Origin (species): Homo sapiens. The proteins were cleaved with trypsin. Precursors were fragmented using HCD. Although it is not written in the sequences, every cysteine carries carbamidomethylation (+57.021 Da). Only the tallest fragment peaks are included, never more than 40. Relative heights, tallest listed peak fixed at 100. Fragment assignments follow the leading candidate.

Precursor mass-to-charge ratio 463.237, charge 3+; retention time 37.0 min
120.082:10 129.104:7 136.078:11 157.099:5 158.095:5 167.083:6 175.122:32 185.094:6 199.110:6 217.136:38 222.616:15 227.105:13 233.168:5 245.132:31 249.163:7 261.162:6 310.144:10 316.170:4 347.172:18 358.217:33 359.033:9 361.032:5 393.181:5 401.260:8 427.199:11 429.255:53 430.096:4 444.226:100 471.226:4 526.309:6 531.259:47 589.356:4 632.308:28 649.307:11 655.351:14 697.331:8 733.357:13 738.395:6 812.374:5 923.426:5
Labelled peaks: {"120.082": "imm(F)", "157.099": "int SP-CO", "158.095": "y(1)-NH3", "167.083": "int SP-H2O", "175.122": "y(1)", "185.094": "int SP", "199.110": "int PE-CO", "217.136": "a(2)", "222.616": "y(4)(2+)", "227.105": "int PE", "233.168": "int FL-CO", "245.132": "b(2)", "261.162": "int FL", "347.172": "y(3)", "358.217": "b(3)", "401.260": "a(4)", "427.199": "y(4)-NH3", "429.255": "b(4)", "444.226": "y(4)", "471.226": "y(9)-H2O(2+)", "526.309": "b(5)", "531.259": "y(5)", "632.308": "y(6)", "655.351": "b(6)", "733.357": "y(7)", "738.395": "b(7)-H2O"}
Best candidate: PFLAPETTSPGDR
Posterior probability: 99%
Alternatives: none close
Mods: none
Formula: C61H94N16O21
Monoisotopic mass: 1386.6779 Da
Species: Homo sapiens
Observed mass: 1386.689 Da
Order taken from the database: P1-F2, G11-D12